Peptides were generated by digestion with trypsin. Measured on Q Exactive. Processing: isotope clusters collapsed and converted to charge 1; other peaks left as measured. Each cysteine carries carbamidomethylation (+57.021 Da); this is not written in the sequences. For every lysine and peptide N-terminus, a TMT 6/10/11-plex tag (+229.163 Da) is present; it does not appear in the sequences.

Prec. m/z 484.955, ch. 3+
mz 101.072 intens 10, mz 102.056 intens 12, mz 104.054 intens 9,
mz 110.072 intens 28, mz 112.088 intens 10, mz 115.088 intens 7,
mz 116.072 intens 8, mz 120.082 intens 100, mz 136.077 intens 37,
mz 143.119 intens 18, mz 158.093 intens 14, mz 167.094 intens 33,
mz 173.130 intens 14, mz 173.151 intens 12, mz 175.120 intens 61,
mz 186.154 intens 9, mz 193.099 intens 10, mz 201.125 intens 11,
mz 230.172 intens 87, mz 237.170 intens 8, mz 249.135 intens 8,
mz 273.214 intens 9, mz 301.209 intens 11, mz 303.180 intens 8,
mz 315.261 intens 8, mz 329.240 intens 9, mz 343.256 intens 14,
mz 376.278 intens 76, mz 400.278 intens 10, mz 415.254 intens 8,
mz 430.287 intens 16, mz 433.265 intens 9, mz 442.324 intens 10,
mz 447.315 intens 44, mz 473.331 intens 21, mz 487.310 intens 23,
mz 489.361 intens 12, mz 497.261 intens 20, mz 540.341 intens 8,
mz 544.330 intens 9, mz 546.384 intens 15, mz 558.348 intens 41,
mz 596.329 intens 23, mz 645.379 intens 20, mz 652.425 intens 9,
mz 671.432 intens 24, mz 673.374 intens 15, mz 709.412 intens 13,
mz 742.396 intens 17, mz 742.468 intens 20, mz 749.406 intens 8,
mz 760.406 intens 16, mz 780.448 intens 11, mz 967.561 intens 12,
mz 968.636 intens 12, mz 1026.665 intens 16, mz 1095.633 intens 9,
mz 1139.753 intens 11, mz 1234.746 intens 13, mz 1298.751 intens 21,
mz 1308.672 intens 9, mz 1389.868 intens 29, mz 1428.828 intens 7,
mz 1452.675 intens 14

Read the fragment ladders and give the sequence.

Neutral mass 1451.843 Da (precursor m/z 484.955, 3+).

Reading the y ions from the C-terminus, with water plus a proton (19.018) as the start:
y1 376.278: +357.260 = K(+229.16)
y2 447.315: +71.037 = A
y3 546.384: +99.069 = V
Remainder from the last y ion to MH+: 906.47 = a gap of unknown composition

Reading from the N-terminal end, the b series starts at a proton (1.007):
b1 343.256: +342.249 = L/I with the terminal +229.16
b2 430.287: +87.031 = S
b3 544.330: +114.043 = N
b4 673.374: +129.044 = E
b5 760.406: +87.032 = S

Joining the ladders at b 760.406 and y 546.384: 147.07 = F

The spectrum is assigned to LSNESFVAK, calculated mass 1451.839 Da. Caveat: nothing in these steps tells L from I.

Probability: 0.99
Fragment matches:
376.278  y1
447.315  y2
546.384  y3
343.256  b1
430.287  b2
544.330  b3
673.374  b4
760.406  b5
742.396  b5-H2O
315.261  a1
645.379  a4
102.056  E immonium
120.082  F immonium
230.172  whole tag